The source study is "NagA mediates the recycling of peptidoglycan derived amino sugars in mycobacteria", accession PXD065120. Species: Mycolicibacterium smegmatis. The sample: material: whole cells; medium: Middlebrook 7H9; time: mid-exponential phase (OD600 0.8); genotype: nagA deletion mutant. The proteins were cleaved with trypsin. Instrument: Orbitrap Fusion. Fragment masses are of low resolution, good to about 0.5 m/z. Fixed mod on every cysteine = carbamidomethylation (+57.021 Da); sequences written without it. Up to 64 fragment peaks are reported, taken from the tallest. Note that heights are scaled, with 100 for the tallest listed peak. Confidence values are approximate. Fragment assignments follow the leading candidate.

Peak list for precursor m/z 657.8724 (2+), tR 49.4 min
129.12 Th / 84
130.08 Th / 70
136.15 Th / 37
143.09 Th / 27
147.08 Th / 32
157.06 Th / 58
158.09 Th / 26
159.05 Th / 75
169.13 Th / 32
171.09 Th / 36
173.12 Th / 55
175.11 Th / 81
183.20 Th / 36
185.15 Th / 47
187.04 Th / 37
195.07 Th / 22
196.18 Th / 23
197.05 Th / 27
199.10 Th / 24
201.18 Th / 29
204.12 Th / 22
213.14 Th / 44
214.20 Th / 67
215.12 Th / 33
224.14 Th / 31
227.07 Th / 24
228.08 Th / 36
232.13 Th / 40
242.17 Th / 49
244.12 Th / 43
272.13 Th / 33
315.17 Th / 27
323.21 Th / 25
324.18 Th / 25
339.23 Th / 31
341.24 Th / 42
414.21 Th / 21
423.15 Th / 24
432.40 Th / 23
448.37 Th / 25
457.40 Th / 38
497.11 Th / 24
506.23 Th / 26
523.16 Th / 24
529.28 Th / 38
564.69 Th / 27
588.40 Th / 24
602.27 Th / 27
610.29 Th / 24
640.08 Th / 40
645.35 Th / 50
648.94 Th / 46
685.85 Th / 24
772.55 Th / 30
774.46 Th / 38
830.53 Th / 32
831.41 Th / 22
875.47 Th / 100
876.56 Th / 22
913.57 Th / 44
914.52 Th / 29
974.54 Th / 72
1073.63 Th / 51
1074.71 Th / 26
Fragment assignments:
  175.11 y1 +R
  588.40 y6
  645.35 y7 +G
  774.46 y8 +E
  875.47 y9 +T
  974.54 y10 +V
  1073.63 y11 +V
  242.17 b2 +QL
  341.24 b3 +V
  315.17 y3-H2O
  224.14 b2-H2O
  323.21 b3-H2O
  423.15 b4-NH3
  214.20 a2
  648.94 prec-H2O²⁺
  876.56 y9 13C
  1074.71 y11 13C
Proposed peptide: QLVVTEGALAGTR (prob. 99%)
Mods: none
Elemental formula: C56H99N17O19
Theoretical neutral mass: 1313.7303 Da
Precursor error: -0.1 ppm
Explained intensity: 32%
Backbone bonds with an ion: 7 of 12
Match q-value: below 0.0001
Taxon: Mycolicibacterium smegmatis
Precursor neutral mass: 1313.730 Da
Order taken from the database: Q1-L2, A8-T12